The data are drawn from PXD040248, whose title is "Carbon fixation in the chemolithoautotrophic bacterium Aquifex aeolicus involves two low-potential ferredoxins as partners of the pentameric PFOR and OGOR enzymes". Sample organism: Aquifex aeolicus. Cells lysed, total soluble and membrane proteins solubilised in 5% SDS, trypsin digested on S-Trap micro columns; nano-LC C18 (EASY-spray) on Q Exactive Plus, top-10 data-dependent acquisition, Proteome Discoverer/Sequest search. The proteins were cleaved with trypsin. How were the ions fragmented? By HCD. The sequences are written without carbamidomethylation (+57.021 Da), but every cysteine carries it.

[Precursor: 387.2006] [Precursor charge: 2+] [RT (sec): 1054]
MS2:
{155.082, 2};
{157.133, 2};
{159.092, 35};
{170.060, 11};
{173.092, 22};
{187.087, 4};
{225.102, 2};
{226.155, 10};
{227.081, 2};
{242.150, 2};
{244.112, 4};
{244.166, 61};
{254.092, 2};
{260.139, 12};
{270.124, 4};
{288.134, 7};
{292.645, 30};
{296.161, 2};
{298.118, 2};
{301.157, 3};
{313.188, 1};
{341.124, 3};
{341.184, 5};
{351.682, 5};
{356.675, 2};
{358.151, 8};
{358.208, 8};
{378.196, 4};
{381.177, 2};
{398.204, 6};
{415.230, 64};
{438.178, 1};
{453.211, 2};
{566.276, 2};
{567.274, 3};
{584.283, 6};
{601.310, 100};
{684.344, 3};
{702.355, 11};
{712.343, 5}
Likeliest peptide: ATWGNPK (prob. 99%)
Mods: none; Elemental formula: C35H52N10O10; Calculated mass: 772.3868 Da; Mass error: -0.2 ppm; Matched intensity: 89%; Bond coverage: 5 of 6; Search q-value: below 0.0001
Labelled peaks: 601.310 (y5), 415.230 (y4), 244.166 (y2), 159.092 (imm W), 292.645 (y5-NH3++), 173.092 (b2), 260.139 (int(TW-CO)), 702.355 (y6), 226.155 (y2-H2O), 358.151 (int(WGN)), 358.208 (y3), 288.134 (int(TW)), 584.283 (y5-NH3), 398.204 (y4-NH3), 351.682 (y6++), 341.184 (y3-NH3), 270.124 (int(TW-H2O)), 378.196 (p-H2O++), 684.344 (y6-H2O), 301.157 (y5++), 155.082 (b2-H2O)